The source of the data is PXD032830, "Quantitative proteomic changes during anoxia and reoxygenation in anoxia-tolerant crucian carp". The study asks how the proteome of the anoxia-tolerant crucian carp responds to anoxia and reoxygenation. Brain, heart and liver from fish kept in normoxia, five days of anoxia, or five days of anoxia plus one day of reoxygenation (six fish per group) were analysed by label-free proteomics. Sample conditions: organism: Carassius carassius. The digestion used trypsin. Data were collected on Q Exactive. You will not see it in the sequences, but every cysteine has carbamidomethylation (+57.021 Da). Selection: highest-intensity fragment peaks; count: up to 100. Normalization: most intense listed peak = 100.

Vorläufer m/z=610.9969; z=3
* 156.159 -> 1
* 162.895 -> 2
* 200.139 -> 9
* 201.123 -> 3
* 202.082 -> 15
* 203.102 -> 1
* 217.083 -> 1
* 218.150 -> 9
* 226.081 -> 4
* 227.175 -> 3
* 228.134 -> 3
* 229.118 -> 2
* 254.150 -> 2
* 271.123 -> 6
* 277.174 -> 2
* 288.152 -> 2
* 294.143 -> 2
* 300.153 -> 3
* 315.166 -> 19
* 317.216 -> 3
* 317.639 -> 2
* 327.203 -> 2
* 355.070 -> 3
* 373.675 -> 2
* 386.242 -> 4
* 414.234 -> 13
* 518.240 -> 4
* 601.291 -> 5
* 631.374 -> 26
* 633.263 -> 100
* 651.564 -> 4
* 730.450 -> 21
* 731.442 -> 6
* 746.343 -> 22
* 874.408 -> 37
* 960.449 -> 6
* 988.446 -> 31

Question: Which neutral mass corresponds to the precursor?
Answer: 1829.969 Da, calculated as (m/z − 1.00728) × 3.

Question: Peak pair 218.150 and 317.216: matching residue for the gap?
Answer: Peak-to-peak difference 99.066; matches valine (V), residue mass 99.068.

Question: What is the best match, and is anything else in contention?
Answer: MRTEDLQNLVSNLVAK
Probability: 99%

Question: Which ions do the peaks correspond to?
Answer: 633.263: b5, 874.408: b7, 988.446: b8, 631.374: y6, 746.343: b6, 730.450: y7, 315.166: internal SNL, 202.082: internal SN, 414.234: internal NLVS, 200.139: y2-H2O, 218.150: y2, 271.123: b2-NH3, 960.449: a8, 518.240: b4, 228.134: internal NL, 201.123: y2-NH3, 317.216: y3, 288.152: b2, 327.203: internal NLV, 373.675: b6++, 229.118: internal DL

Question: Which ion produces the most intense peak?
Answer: m/z 633.263 represents b5, namely the first 5 residues (MRTED), charge 1+.